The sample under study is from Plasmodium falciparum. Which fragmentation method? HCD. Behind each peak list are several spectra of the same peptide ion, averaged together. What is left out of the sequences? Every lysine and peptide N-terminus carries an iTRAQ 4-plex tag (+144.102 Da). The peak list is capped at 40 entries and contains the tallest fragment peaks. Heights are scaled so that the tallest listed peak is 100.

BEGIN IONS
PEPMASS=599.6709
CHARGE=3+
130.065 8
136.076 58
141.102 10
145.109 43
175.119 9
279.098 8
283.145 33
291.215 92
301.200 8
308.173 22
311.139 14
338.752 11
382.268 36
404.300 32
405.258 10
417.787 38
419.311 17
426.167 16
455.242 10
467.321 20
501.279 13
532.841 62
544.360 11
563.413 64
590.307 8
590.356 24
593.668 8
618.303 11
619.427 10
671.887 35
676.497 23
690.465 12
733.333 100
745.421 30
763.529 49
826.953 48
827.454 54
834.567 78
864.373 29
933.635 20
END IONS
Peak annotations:
291.215 → y(1)
563.413 → y(2)
676.497 → y(3)
338.752 → y(3)++
763.529 → y(4)
382.268 → y(4)++
834.567 → y(5)
417.787 → y(5)++
933.635 → y(6)
467.321 → y(6)++
532.841 → y(7)++
590.356 → y(8)++
671.887 → y(9)++
745.421 → y(10)++
308.173 → b(1)
455.242 → b(2)
618.303 → b(3)
733.333 → b(4)
864.373 → b(5)
590.307 → a(3)
593.668 → precursor-H2O+++
279.098 → internal-YD
283.145 → internal-FY-CO
311.139 → internal-FY
426.167 → internal-FYD
544.360 → internal-ASLK
136.076 → imm Y
145.109 → cleaved tag
Peptide call: YFYDMVASLKK [secure]
Molecular formula: C77[13C]9H133N16[15N]3O20S | Theoretical neutral mass: 1795.9908 Da | Share of listed intensity explained: 80% | Backbone bonds with an ion: 10 of 10